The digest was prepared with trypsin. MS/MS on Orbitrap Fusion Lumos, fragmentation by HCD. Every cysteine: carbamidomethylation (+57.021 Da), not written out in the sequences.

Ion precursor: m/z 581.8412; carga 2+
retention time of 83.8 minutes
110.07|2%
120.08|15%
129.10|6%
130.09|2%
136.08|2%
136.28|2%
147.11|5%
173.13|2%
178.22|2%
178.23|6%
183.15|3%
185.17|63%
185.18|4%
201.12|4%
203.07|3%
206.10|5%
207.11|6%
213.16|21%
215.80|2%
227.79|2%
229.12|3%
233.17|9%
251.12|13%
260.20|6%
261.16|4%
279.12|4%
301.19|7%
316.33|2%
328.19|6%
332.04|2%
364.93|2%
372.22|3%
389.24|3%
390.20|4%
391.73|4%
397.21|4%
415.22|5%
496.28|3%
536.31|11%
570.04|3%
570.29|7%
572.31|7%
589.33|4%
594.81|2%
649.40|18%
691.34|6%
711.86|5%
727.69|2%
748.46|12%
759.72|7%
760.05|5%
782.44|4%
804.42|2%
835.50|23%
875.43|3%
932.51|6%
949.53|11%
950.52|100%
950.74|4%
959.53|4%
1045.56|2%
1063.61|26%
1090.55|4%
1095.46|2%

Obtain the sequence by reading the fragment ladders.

The precursor m/z of 581.8412 at charge 2+ translates to a neutral mass of 1161.668 Da.

The y-ion series, read from the C-terminus, with a start of 19.018 (water plus a proton):
y1 147.11: +128.09 = K
y2 260.20: +113.09 = L/I
y3 389.24: +129.04 = E
y4 536.31: +147.07 = F
y5 649.40: +113.09 = L/I
y6 748.46: +99.06 = V
y7 835.50: +87.04 = S
y8 950.52: +115.02 = a gap consistent with D
y9 1063.61: +113.09 = L/I
From the final y ion to the whole peptide (MH+): 99.07 = V

Take a proton (1.007) as the start and read the b series from the N-terminus:
b2 213.16: +212.15 = a gap that fits L/I + V (order open)
b3 328.19: +115.03 = a gap consistent with D
b4 415.22: +87.03 = S

What the steps support is VL[115.03]SVLFELK; they leave the rest open. Mass does not tell L from I, so L stands for either.

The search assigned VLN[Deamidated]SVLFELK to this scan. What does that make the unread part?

115.03 = N[Deamidated] (calculated 115.027)
Whole peptide: calculated 1161.665 Da, measured 1161.668.

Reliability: 0.99
Assignments: imm F 120.08, y1-H2O 129.10, y1-NH3 130.09, y1 147.11, a2 185.17, int(LN[Deamidated]-CO) 201.12, int(N[Deamidated]S) 203.07, b2 213.16, int(LN[Deamidated]) 229.12, int(LF-CO) 233.17, y2 260.20, int(LF) 261.16, b3 328.19, y3 389.24, int(LFE) 390.20, b4-H2O 397.21, b4 415.22, b5-H2O 496.28, y4 536.31, y5 649.40, y6 748.46, y7 835.50, y8-H2O 932.51, y8 950.52, y9 1063.61